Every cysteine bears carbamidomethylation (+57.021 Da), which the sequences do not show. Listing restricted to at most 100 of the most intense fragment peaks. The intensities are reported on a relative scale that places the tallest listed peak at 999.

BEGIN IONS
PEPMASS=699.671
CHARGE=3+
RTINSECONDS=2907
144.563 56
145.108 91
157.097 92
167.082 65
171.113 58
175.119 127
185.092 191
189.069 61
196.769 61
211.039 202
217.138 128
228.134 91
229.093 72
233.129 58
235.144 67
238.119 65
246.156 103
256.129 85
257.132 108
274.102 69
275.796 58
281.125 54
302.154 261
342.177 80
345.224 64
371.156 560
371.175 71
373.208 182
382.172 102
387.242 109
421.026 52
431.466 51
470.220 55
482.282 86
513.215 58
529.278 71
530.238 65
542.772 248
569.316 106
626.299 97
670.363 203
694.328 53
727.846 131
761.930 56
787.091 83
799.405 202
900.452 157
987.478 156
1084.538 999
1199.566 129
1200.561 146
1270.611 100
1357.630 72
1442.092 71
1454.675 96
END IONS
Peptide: LGMINNPSADPSTETSHVAR
Confidence: 99%
Other possibilities: none
Molecular formula: C86H141N27O32S
Explained intensity: 74%
Bond coverage: 17 of 19
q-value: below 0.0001
Protein: UDP-glucose ceramide glucosyltransferase-like 1 (uggt1, A0A8C4EMN8)
Protein positions: 788-807
Fragment ions:
  157.097 int. PS-CO
  167.082 int. PS-H2O
  171.113 b2
  175.119 y1
  185.092 int. PS
  189.069 int. GM
  228.134 int. IN
  229.093 int. NN
  233.129 y4-NH3(2+)
  238.119 int. PSA-H2O
  246.156 y2
  256.129 int. PSA
  274.102 int. SAD
  302.154 b3
  342.177 int. INN
  345.224 y3
  371.156 int. PSAD
  482.282 y4
  529.278 b5
  542.772 y10(2+)
  569.316 y5
  626.299 b6-NH3
  670.363 y6
  727.846 y14(2+)
  799.405 y7
  900.452 y8
  987.478 y9
  1084.538 y10
  1199.566 y11
  1200.561 y11 M+1
  1270.611 y12
  1357.630 y13
  1454.675 y14

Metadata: Organism(s): Dicentrarchus labrax. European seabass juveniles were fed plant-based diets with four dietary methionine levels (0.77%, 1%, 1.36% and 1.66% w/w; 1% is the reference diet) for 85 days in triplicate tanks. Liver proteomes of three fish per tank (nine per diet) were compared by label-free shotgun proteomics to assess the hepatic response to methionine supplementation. The sample: material: liver; time: 85 days of feeding. Proteolysis was carried out with trypsin. Source instrument: Q Exactive.